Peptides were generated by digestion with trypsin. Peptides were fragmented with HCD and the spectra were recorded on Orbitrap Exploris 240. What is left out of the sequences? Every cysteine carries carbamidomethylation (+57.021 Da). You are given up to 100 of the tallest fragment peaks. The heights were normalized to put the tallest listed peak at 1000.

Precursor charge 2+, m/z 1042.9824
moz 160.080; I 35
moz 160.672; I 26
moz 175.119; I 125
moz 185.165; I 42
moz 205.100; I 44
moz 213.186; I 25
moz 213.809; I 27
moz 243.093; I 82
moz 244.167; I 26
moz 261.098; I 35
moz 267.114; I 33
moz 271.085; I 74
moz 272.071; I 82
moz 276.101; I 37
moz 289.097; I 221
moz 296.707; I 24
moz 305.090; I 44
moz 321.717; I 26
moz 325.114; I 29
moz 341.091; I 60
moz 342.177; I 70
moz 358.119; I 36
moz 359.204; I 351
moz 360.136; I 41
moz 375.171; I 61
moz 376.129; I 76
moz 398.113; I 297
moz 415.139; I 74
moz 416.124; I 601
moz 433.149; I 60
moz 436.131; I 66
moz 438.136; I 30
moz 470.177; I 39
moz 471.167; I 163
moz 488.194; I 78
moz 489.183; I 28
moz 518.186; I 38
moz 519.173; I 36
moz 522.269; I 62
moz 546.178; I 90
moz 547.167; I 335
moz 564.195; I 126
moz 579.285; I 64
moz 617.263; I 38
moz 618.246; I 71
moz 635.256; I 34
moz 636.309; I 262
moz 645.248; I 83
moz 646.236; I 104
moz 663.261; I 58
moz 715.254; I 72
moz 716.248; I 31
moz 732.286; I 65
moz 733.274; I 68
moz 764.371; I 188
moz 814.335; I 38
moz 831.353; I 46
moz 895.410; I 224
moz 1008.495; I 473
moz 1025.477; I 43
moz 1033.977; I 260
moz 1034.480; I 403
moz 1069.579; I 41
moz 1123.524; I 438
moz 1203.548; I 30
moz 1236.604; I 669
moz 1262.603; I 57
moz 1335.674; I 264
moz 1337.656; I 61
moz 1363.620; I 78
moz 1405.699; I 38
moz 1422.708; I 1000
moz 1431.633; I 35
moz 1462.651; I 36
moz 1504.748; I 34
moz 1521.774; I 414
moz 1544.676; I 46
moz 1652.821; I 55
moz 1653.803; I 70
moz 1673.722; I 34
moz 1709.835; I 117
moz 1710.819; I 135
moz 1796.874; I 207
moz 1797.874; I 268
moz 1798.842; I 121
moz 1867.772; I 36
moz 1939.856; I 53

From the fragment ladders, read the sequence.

From precursor m/z 1042.9824 and charge 2+, the neutral mass comes to 2083.950 Da.

y ladder from the C-terminus, baseline water + proton = 19.018:
y1 175.119: +156.101 = R
y3 359.204: +184.085 = perhaps P + S (order unknown)
y4 522.269: +163.065 = Y
y5 579.285: +57.016 = G
y6 636.309: +57.024 = G
y7 764.371: +128.062 = Q
y8 895.410: +131.039 = M
y9 1008.495: +113.085 = L/I
y10 1123.524: +115.029 = D
y11 1236.604: +113.080 = L/I
y12 1335.674: +99.070 = V
y13 1422.708: +87.034 = S
y14 1521.774: +99.066 = V
y15 1652.821: +131.047 = M
y16 1709.835: +57.014 = G
y17 1796.874: +87.039 = S
MH+ - last y ion: 288.08 = perhaps C(+57.02) + Q (order unknown)

The b-ion series, read from the N-terminus, with a start of 1.007 (one proton):
b2 289.097: +288.090 = perhaps C(+57.02) + Q (order unknown)
b3 376.129: +87.032 = S
b4 433.149: +57.020 = G
b5 564.195: +131.046 = M
b6 663.261: +99.066 = V

The steps fix [288.090]SGMVSVLDLMQGGY[184.085]R, where a mass stands for residues that they leave open. Any L could be I.

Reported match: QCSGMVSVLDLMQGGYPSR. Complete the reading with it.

Gap 288.090 -> QC(cam) (288.089)
Gap 184.085 -> PS (184.085)
Total: 2083.949 Da calculated, 2083.950 Da from the precursor.

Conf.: 0.99
Explained peaks: {"175.119": "y1", "261.098": "a2", "271.085": "b2-H2O", "272.071": "b2-NH3", "276.101": "SGM internal", "289.097": "b2", "305.090": "CSG internal", "342.177": "y3-NH3", "358.119": "b3-H2O", "359.204": "y3", "375.171": "SGMV internal", "376.129": "b3", "415.139": "b4-H2O", "416.124": "b4-NH3", "433.149": "b4", "436.131": "CSGM internal", "522.269": "y4", "546.178": "b5-H2O", "547.167": "b5-NH3", "564.195": "b5", "579.285": "y5", "636.309": "y6", "645.248": "b6-H2O", "646.236": "b6-NH3", "663.261": "b6", "732.286": "b7-H2O", "764.371": "y7", "831.353": "b8-H2O", "895.410": "y8", "1008.495": "y9", "1033.977": "precursor-H2O++", "1034.480": "precursor-NH3++", "1123.524": "y10", "1236.604": "y11", "1335.674": "y12", "1422.708": "y13", "1431.633": "b13-H2O", "1504.748": "y14-NH3", "1521.774": "y14", "1652.821": "y15", "1709.835": "y16", "1796.874": "y17", "1797.874": "y17 isotope", "1939.856": "y18-NH3"}